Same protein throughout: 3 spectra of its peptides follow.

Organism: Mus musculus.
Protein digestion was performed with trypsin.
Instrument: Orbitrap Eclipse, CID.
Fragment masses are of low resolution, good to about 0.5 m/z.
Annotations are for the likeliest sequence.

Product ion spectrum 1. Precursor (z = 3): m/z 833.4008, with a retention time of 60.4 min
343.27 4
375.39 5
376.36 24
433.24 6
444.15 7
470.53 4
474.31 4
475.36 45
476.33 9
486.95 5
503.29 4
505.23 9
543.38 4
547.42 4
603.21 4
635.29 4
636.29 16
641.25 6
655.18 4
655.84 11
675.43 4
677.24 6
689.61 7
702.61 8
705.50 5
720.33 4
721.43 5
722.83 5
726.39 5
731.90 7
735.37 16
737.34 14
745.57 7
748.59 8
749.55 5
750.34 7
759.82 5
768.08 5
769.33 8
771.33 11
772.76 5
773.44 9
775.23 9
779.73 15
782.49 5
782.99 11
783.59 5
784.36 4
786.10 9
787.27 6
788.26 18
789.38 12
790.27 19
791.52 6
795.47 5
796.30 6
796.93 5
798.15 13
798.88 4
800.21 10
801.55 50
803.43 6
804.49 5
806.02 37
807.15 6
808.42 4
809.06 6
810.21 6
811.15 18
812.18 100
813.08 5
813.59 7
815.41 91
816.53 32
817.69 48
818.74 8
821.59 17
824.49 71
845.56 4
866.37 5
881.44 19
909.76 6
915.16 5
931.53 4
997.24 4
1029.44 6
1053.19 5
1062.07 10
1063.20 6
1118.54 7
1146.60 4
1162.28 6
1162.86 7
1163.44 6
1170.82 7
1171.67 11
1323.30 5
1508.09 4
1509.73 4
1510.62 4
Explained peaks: y1 = 376.36 | y2 = 505.23 | y3 = 636.29 | y4 = 737.34 | y5 = 866.37 | y6 = 1029.44 | y11++ = 806.02 | b4 = 675.43 | b9 = 1146.60 | b11++ = 735.37 | b13++ = 881.44 | b16++ = 1062.07
First choice: (tmt)-TTRSPDTSAYC(cam)YETMEK(tmt) [near certain]

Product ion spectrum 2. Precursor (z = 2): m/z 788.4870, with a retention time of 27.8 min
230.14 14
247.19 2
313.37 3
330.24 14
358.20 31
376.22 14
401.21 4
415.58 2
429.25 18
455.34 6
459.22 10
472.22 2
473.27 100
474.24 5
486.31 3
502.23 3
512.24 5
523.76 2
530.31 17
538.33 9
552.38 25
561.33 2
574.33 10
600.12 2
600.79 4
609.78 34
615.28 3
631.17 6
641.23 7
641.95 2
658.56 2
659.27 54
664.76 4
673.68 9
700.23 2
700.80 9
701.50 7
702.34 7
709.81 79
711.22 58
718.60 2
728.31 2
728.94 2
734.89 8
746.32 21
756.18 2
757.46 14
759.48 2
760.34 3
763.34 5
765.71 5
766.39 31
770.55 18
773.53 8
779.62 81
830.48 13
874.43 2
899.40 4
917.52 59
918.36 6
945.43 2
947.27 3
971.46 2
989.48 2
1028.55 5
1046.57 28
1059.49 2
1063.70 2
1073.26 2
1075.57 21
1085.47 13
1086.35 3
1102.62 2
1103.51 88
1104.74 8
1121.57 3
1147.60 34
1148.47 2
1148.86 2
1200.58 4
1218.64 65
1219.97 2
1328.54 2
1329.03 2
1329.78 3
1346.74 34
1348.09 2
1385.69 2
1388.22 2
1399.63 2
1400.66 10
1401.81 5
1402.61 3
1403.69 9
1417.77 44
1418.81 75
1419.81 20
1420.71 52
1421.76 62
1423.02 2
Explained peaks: y1 = 376.22 | y2 = 473.27 | y3 = 830.48 | y4 = 917.52 | y4++ = 459.22 | y5 = 1046.57 | y5++ = 523.76 | y6 = 1147.60 | y6++ = 574.33 | y7 = 1218.64 | y7++ = 609.78 | b2 = 429.25 | b3 = 530.31 | b4 = 659.27 | b5 = 746.32 | b6 = 1103.51 | b6++ = 552.38 | b7 = 1200.58 | y5-H2O = 1028.55 | b3-H2O = 512.24 | b4-H2O = 641.23 | b5-H2O = 728.31 | b6-H2O = 1085.47 | a1 = 330.24 | a2 = 401.21 | a3 = 502.23 | a6 = 1075.57 | b1 or y1-H2O = 358.20 | parent-H2O++ = 779.62 | y2 iso1 = 474.24 | y4 iso1 = 918.36 | b6-H2O iso1 = 1086.35 | y6 iso1 = 1148.47
First choice: (tmt)-QATESK(tmt)PK(tmt) [near certain]

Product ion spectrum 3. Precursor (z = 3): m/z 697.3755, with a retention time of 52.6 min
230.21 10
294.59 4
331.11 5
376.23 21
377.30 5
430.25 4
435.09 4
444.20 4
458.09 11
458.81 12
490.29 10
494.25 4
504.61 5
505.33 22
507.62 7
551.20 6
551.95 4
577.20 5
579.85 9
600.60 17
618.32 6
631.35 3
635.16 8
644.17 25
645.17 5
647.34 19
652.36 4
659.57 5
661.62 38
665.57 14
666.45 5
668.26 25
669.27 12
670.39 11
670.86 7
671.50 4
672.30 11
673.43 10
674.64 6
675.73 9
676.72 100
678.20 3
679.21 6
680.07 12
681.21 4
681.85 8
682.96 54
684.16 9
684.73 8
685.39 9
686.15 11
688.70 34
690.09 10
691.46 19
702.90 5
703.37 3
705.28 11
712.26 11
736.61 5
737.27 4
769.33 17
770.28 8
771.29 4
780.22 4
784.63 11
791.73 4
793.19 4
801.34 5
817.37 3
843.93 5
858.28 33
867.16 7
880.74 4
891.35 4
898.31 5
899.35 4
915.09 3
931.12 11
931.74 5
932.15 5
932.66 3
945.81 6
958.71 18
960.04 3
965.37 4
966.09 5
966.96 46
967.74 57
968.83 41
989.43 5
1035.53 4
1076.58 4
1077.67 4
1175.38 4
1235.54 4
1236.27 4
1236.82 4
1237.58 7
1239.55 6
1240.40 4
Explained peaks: y1 = 376.23 | y2 = 505.33 | y3 = 668.26 | y4 = 769.33 | y6 = 989.43 | y7 = 1076.58 | b1 = 331.11 | b10++ = 661.62 | b11++ = 712.26 | b13++ = 858.28 | b4-NH3 = 672.30 | b12-H2O++ = 784.63 | parent-H2O+++ = 691.46 | y1 iso1 = 377.30 | y3 iso1 = 669.27 | y4 iso1 = 770.28
First choice: (tmt)-TTRTPEVSGYTYEK(tmt) [near certain]

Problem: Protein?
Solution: Microtubule-associated protein 1B (Map1b, P14873).